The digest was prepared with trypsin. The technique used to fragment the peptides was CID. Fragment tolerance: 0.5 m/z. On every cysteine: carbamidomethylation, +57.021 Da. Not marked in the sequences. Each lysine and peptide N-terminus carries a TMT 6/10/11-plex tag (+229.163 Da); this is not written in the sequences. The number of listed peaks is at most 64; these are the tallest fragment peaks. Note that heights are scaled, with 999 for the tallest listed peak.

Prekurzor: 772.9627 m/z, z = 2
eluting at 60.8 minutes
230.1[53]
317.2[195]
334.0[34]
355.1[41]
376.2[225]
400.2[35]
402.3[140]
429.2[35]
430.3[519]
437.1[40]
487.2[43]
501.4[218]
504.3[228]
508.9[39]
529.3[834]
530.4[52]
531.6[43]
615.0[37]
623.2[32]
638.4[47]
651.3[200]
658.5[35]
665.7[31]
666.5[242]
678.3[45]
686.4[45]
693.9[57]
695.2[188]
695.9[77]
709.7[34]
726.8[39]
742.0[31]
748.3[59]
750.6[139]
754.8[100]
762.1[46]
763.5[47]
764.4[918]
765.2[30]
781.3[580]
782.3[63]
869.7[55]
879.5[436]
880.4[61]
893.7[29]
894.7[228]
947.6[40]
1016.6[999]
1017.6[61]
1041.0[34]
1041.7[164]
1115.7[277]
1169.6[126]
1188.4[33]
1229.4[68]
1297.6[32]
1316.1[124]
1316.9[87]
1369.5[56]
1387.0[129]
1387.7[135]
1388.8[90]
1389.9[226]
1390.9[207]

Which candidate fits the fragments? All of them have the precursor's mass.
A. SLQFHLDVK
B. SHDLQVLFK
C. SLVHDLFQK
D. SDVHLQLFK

C; SLVHDLFQK.

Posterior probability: 0.99
Fragment ions: 1016.6 y6, 764.4 y4, 529.3 b3, 781.3 b5, 430.3 b2, 879.5 y5, 1115.7 y7, 666.5 b4, 504.3 y2, 894.7 b6, 376.2 y1, 501.4 a3, 651.3 y3, 317.2 b1, 1041.7 b7, 402.3 a2, 1169.6 b8, 782.3 b5+i, 880.4 y5+i, 1017.6 y6+i, 530.4 b3+i, 638.4 a4, 763.5 b5-H2O, 487.2 y2-NH3, 508.9 y6²⁺, 615.0 y8²⁺